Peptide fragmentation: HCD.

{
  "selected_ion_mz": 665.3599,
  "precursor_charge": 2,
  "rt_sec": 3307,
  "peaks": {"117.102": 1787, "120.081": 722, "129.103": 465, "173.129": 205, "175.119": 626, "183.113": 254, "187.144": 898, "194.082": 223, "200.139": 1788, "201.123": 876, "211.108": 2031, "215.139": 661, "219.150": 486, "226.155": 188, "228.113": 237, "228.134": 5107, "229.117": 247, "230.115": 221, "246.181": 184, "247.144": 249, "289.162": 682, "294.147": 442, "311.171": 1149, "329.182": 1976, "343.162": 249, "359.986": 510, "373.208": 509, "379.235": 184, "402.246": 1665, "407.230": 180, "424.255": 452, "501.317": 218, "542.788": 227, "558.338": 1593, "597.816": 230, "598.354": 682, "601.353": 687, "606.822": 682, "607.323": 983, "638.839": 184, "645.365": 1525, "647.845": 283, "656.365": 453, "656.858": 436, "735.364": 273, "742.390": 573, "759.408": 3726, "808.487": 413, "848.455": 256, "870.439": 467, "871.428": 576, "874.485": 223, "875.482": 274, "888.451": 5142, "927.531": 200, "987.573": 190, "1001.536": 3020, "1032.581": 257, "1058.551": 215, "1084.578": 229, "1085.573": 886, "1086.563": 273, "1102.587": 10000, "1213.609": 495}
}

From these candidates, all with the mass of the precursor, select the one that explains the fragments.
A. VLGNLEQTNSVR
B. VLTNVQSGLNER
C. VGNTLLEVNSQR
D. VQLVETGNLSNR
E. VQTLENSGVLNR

The peptide is VQTLENSGVLNR (E). b and y ions matched in the spectrum: 1 for A, 1 for B, 2 for C, 4 for D and 12 for E.

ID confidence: high, 99%
Annotated peaks: 175.12 (y1), 187.14 (TL-CO internal), 200.14 (a2), 211.11 (b2-NH3), 215.14 (TL internal), 228.13 (b2), 230.12 (QT internal), 289.16 (y2), 311.17 (b3-H2O), 329.18 (b3), 402.25 (y3), 424.26 (b4-H2O), 501.32 (y4), 542.79 (y10-H2O^2), 558.34 (y5), 606.82 (y11-H2O^2), 607.32 (y11-H2O^2 iso1), 645.37 (y6), 742.39 (y7-NH3), 759.41 (y7), 870.44 (y8-H2O), 871.43 (y8-NH3), 888.45 (y8), 1001.54 (y9), 1084.58 (y10-H2O), 1085.57 (y10-NH3), 1102.59 (y10), 1213.61 (y11-NH3)